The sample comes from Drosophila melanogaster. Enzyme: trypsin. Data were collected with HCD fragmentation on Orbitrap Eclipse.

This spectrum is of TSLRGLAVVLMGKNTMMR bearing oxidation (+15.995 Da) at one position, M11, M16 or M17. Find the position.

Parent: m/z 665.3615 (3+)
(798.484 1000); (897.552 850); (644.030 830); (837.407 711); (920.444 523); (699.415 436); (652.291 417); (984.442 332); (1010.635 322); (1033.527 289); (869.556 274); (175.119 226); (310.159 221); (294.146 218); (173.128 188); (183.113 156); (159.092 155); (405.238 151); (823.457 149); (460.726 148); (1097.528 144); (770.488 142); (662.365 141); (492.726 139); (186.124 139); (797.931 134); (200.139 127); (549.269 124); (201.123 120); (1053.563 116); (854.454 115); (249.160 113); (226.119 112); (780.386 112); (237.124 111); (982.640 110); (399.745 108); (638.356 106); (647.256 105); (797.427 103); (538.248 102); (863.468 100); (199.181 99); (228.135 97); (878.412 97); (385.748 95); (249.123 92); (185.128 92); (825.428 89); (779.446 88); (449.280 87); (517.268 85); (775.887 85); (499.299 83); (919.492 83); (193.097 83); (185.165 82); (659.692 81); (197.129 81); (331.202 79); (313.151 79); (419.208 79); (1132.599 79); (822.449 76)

The modification sits at M11, so the peptide is TSLRGLAVVLM[Oxidation]GKNTMMR. Putting the modification on M11 matches y5 at 652.291, y6 at 780.386 and y7 at 837.407; putting it on M16 does not. Modification at M11 explains y5 at 652.291, y6 at 780.386 and y7 at 837.407; modification at M17 does not.

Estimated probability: 99%
What each peak is:
  175.119 y1
  538.248 y4
  652.291 y5
  780.386 y6
  837.407 y7
  419.208 y7^2
  984.442 y8
  492.726 y8^2
  1097.528 y9
  549.269 y9^2
  699.415 b7
  798.484 b8
  399.745 b8^2
  897.552 b9
  449.280 b9^2
  1010.635 b10
  779.446 b15^2
  920.444 y8-CH4SO
  460.726 y8-CH4SO^2
  1033.527 y9-CH4SO
  517.268 y9-CH4SO^2
  1132.599 y10-CH4SO
  770.488 a8
  869.556 a9
  982.640 a10
  644.030 precursor-CH4SO^3
  659.692 precursor-NH3^3
  173.128 int SL-CO
  183.113 int SL-H2O
  185.128 int LA
  186.124 int GK
  201.123 int SL